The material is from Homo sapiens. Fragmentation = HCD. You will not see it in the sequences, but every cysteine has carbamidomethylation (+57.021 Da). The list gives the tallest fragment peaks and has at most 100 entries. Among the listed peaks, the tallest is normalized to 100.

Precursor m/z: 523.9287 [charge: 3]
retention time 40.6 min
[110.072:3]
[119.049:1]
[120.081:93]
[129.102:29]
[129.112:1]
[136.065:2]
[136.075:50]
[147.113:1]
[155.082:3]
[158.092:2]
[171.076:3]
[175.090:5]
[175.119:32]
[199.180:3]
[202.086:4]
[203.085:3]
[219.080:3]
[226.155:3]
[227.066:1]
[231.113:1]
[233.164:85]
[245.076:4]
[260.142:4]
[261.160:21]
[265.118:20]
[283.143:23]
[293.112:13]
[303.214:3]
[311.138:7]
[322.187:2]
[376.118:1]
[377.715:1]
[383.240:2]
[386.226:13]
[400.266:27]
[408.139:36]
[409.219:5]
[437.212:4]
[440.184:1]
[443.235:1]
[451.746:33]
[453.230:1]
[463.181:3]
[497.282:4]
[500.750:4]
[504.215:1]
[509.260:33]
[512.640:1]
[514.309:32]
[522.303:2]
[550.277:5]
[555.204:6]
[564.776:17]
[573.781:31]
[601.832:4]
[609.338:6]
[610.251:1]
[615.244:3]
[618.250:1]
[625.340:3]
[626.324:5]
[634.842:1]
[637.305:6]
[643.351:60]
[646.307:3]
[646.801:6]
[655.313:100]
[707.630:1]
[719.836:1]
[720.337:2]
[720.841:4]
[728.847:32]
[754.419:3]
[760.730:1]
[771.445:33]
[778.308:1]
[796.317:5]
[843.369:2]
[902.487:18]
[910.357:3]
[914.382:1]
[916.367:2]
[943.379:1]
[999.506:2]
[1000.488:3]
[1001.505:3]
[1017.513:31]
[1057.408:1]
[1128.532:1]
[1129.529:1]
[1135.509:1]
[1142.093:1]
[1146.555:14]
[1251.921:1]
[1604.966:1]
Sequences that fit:
1. LFYEDMKENPKR [0.99]
Mods: none | Monoisotopic mass: 1568.7657 Da | Precursor error: -0.9 ppm | Observed mass: 1568.764 Da
Annotated peaks:
120.081  imm. F
129.112  imm. R
136.075  imm. Y
158.092  y1-17
175.119  y1
226.155  internal PK
227.066  internal ED-18
233.164  a2
245.076  internal ED
260.142  internal MK
261.160  b2
265.118  internal YE-28
283.143  internal FY-28
293.112  internal YE
303.214  y2
311.138  internal FY
376.118  internal EDM
377.715  y6-17^2
383.240  y3-17
386.226  y6^2
400.266  y3
408.139  internal YED
437.212  y10^3
440.184  internal FYE
443.235  y7-17^2
451.746  y7^2
497.282  y4-17
500.750  y8-17^2
504.215  internal EDMK
509.260  y8^2
514.309  y4
555.204  internal FYED
564.776  y9-18^2
573.781  y9^2
625.340  y5-18
626.324  y5-17
643.351  y5
646.307  y10-18^2
646.801  y10-17^2
655.313  y10^2
719.836  y11-18^2
720.337  y11-17^2
728.847  y11^2
754.419  y6-17
771.445  y6
902.487  y7
999.506  y8-18
1000.488  y8-17
1017.513  y8
1129.529  y9-17
1146.555  y9